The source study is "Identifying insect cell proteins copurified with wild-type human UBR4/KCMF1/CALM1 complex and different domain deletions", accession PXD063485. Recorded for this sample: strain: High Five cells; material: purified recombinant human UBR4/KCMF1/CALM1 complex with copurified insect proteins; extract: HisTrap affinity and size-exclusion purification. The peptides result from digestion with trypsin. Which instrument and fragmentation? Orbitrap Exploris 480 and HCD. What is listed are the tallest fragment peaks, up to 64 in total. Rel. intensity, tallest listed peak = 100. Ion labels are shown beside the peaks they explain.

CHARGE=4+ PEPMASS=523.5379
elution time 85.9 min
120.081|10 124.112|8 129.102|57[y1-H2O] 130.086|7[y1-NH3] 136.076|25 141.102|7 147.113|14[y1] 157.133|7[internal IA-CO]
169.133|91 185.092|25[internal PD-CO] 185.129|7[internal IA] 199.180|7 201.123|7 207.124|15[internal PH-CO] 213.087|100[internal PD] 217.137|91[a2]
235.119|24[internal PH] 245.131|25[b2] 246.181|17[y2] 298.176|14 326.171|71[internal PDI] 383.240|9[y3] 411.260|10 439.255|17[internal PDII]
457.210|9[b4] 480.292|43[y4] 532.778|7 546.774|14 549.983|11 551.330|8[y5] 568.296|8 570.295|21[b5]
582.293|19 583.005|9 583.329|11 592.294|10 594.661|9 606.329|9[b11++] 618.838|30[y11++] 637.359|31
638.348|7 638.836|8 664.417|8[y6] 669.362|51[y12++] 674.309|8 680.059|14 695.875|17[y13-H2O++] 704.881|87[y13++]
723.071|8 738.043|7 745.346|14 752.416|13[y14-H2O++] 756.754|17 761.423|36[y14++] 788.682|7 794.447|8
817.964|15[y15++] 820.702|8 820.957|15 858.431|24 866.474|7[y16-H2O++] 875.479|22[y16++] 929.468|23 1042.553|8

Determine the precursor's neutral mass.
M = (m/z − 1.00728) × 4 = 2090.122 Da.

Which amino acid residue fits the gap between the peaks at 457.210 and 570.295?
Measured gap 113.085 versus residue mass 113.084: a match to leucine or isoleucine (L/I).

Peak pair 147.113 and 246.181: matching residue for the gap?
A difference of 99.068 is observed; it matches valine (V), residue mass 99.068.

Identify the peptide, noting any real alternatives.
IMPDIIATAERTDIAPHVK
Match probability: 99%

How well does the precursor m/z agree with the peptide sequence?
That is an error of +1.5 ppm, since the calculated m/z is 523.5371.

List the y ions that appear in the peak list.
y1, y2, y3, y4, y5, y6, y11, y12, y13, y14, y15 and y16.

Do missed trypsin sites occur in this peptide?
After R11; 1 in total.

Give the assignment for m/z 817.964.
The m/z 817.964 peak is y15++, meaning the last 15 residues (IIATAERTDIAPHVK), charge 2+.